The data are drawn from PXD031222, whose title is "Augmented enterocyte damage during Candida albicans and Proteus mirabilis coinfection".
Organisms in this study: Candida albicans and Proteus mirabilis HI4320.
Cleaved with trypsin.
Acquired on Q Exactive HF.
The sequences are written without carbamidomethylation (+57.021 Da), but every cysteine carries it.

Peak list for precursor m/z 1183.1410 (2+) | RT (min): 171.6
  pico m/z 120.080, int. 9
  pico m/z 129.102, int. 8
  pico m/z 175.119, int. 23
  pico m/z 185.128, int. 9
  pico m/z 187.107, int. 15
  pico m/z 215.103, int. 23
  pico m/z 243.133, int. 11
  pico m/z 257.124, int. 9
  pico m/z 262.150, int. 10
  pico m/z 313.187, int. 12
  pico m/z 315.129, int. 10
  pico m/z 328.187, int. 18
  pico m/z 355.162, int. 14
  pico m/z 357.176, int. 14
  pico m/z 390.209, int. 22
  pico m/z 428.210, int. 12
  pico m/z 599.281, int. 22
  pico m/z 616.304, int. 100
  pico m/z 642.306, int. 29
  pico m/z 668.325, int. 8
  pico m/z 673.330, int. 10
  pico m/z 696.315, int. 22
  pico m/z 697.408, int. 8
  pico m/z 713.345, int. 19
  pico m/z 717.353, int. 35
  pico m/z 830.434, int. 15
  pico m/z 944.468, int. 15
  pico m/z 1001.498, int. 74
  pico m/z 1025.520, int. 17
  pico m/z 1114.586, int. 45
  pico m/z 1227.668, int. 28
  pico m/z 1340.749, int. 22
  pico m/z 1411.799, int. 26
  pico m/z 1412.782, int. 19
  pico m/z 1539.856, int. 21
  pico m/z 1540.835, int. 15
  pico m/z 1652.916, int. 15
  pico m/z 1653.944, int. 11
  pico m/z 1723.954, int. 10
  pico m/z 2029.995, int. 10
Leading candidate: DVIENAALQALIIGNLTPEQSR
ID confidence: near certain
Could also be: none in contention
Mods: none
Formula: C102H173N29O35
Theoretical neutral mass: 2364.2649 Da
Precursor mass error: +1.1 ppm
Organism: Proteus mirabilis
Neutral mass: 2364.267 Da
Residues whose order the peaks leave open: D1-V2, E4-A6, P18-E19
Assignments: 616.304 = y5, 1001.498 = y9, 1114.586 = y10, 717.353 = y6, 642.306 = b6, 1227.668 = y11, 1411.799 = y13, 215.103 = b2, 175.119 = y1, 696.315 = b7-NH3, 390.209 = y3, 599.281 = y5-NH3, 1340.749 = y12, 1539.856 = y14, 713.345 = b7, 328.187 = b3, 1025.520 = b10, 830.434 = y7, 944.468 = y8, 187.107 = a2, 1652.916 = y15, 355.162 = int PEQ, 357.176 = int IEN, 313.187 = int ALQ, 428.210 = int IENA, 243.133 = int IE, 1723.954 = y16, 262.150 = y2, 315.129 = int ENA, 185.128 = int AL, 257.124 = int NAA